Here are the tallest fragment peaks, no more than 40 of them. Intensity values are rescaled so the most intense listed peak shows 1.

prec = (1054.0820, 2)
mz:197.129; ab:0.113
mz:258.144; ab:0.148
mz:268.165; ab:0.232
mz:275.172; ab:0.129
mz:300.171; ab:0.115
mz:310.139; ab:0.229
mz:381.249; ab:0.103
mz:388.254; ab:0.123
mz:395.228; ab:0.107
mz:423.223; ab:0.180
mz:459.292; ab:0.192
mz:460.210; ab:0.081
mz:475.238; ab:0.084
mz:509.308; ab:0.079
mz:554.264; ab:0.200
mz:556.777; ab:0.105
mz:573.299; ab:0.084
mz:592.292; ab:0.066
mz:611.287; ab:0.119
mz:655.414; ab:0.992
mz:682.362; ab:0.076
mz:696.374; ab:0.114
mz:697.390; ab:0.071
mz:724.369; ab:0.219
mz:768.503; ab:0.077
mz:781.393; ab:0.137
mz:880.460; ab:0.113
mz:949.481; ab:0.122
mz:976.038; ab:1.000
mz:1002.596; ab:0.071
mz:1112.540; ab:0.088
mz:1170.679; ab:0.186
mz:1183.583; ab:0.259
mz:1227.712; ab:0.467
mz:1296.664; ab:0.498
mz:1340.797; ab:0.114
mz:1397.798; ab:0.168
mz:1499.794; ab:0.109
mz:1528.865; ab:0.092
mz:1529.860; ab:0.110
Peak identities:
275.172 y2
388.254 y3
459.292 y4
655.414 y6
768.503 y7
1002.596 y9
1170.679 y11
1227.712 y12
1340.797 y13
1397.798 y14
1528.865 y15
976.038 y19++
880.460 b9
258.144 y2-NH3
197.129 VP internal
268.165 IGP internal
310.139 PPD internal
381.249 AIPV internal
423.223 PPDI internal
509.308 PVALQ internal
554.264 PPDIM internal
611.287 PPDIMG internal
1529.860 y15 isotope
Candidate sequences:
* GVPPDIMGIGPAYAIPVALQK - 99%
Mods: none
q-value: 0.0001
Neutral mass: 2106.149 Da
Stretches of unproven order: G1-V2, P3-I6, P11-A12, Y13-A14, P16-V17, Q20-K21

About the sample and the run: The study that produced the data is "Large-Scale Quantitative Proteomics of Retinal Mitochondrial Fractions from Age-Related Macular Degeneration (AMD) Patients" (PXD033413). The biological source of the sample is Homo sapiens. Experimental condition: material: retinal pigment epithelium, organelle-enriched fraction; clinical group: early AMD (Minnesota Grading System stage 2). The sample was digested using trypsin. Instrument of acquisition: Orbitrap Fusion Lumos.